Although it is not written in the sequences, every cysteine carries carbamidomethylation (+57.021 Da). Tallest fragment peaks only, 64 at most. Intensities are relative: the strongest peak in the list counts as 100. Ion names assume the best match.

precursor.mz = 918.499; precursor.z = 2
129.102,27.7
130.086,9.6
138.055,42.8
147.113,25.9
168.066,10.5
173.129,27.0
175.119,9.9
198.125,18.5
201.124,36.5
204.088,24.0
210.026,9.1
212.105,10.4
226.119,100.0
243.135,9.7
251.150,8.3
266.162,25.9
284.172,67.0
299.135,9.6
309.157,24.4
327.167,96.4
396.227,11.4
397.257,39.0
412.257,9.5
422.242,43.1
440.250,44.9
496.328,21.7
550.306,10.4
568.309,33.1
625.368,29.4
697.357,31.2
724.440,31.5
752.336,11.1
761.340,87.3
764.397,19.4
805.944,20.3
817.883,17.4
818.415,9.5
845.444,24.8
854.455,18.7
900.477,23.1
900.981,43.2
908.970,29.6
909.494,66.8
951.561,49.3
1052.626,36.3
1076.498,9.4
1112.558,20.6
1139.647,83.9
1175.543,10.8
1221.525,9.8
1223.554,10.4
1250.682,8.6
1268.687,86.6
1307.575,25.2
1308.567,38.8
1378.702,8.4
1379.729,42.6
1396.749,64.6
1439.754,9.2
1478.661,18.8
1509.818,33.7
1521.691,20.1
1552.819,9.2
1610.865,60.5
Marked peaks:
m/z 147.113: y1 +K
m/z 284.172: y2 +H
m/z 397.257: y3 +L
m/z 496.328: y4 +V
m/z 625.368: y5 +E
m/z 724.440: y6 +V
m/z 951.561: y9 +GGI
m/z 1052.626: y10 +T
m/z 1139.647: y11 +S
m/z 1268.687: y12 +E
m/z 1396.749: y13 +Q
m/z 1509.818: y14 +I
m/z 1610.865: y15 +T
m/z 805.944: y15++
m/z 226.119: b2 +PQ
m/z 327.167: b3 +T
m/z 440.250: b4 +I
m/z 568.309: b5 +Q
m/z 697.357: b6 +E
m/z 1112.558: b11
m/z 1439.754: b14 +VEV
m/z 1552.819: b15 +L
m/z 845.444: b16++ +H
m/z 129.102: y1-H2O
m/z 130.086: y1-NH3
m/z 266.162: y2-H2O
m/z 1250.682: y12-H2O
m/z 1379.729: y13-NH3
m/z 309.157: b3-H2O
m/z 422.242: b4-H2O
m/z 550.306: b5-H2O
m/z 198.125: a2
m/z 412.257: a4
m/z 909.494: p-H2O++
m/z 251.150: LH internal
Suggested sequence: PQTIQESTGGIVEVLHK - very strong, 99%
Calculated monoisotopic mass: 1834.9789 Da
Share of listed intensity explained: 68%
Bond coverage: 13 of 16
Protein match: Peroxisomal multifunctional enzyme type 2 (Hsd17b4, P51660)
Neutral mass: 1834.983 Da
Stretches of unproven order: P1-Q2, G9-I11

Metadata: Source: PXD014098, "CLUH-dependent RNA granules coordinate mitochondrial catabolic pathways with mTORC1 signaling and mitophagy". The sample analysed here came from Mus musculus. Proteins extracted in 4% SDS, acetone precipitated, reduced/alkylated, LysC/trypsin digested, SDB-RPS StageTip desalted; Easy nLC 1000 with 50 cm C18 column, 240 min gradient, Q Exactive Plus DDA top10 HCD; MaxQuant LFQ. Experimental condition: material: primary hepatocytes; genotype: liver-specific Cluh knockout. Proteins were digested with trypsin. Fragmentation: HCD.